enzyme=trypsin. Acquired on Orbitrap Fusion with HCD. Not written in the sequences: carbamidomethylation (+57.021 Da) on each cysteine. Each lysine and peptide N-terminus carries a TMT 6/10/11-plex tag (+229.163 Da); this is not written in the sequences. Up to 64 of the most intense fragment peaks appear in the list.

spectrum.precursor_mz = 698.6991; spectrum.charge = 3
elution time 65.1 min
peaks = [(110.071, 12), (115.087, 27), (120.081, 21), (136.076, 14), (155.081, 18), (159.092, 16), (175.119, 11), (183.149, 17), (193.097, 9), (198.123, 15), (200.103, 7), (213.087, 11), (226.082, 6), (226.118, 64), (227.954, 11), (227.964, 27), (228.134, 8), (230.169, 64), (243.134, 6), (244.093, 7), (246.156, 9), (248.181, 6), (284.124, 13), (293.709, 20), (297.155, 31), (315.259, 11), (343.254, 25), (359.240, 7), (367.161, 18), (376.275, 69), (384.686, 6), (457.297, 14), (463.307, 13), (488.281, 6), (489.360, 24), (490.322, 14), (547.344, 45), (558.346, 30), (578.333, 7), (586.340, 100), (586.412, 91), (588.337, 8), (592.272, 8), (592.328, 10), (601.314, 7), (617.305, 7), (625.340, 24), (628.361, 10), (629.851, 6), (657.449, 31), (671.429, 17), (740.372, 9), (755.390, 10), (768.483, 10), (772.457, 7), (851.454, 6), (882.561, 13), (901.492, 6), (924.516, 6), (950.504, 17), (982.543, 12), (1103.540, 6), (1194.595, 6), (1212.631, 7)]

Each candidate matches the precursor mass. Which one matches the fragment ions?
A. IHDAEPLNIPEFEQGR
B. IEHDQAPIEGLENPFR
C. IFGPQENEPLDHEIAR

Choice C, IFGPQENEPLDHEIAR.

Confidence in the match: 99%
Fragment assignments: 110.071 [imm H] | 120.081 [imm F] | 175.119 [y1] | 230.169 [tag ion] | 246.156 [y2] | 315.259 [a1] | 343.254 [b1] | 359.240 [y3] | 488.281 [y4] | 490.322 [b2] | 547.344 [b3] | 625.340 [y5] | 740.372 [y6] | 772.457 [b5] | 901.492 [b6] | 950.504 [y8]